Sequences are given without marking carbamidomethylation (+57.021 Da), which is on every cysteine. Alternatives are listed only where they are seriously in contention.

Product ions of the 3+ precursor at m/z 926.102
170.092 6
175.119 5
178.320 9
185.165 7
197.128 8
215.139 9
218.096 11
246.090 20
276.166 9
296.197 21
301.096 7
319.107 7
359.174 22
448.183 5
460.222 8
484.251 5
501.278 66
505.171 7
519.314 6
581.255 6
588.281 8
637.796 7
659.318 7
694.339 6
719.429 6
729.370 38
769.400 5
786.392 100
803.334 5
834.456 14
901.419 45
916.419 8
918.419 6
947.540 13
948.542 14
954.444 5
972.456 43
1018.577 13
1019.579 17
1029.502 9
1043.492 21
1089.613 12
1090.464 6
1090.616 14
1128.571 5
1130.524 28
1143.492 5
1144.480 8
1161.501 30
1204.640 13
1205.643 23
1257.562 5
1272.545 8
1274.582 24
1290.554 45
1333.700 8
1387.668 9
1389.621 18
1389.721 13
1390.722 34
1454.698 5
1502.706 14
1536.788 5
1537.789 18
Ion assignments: 175.119 is y1; 276.166 is y2; 501.278 is y4; 729.370 is y6; 786.392 is y7; 901.419 is y8; 972.456 is y9; 1043.492 is y10; 1130.524 is y11; 1290.554 is y12; 1389.621 is y13; 1502.706 is y14; 246.090 is b2; 359.174 is b3; 460.222 is b4; 588.281 is b6; 659.318 is b7; 918.419 is b9; 1090.464 is b11; 1161.501 is b12; 1274.582 is b13; 1387.668 is b14; 484.251 is y4-NH3; 954.444 is y9-H2O; 1272.545 is y12-H2O; 1143.492 is b12-H2O; 1144.480 is b12-NH3; 1257.562 is b13-NH3; 218.096 is a2; 301.096 is internal CSA-H2O; 319.107 is internal CSA
Peptide call: NMITGAAQMDGAILVCSAADGPMPQTR, probability 0.99
Mods: only the fixed ones | Observed mass: 2775.284 Da | Stretches of unproven order: N1-M2, G5-A6, Q8-M9, D10-G11, P22-M23, P24-Q25
Apparently also in the isolation window: LTVFGQDAAIDSLSTAIK (2+), giving 215.139 is b2; 519.314 is y5; 719.429 is y7; 834.456 is y8; 947.540 is y9; 1018.577 is y10; 1089.613 is y11; 1204.640 is y12; 1389.721 is y14; 1536.788 is y15

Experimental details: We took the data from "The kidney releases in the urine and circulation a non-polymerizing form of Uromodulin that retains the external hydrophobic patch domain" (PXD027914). The digestion used trypsin. Fragmentation type: HCD.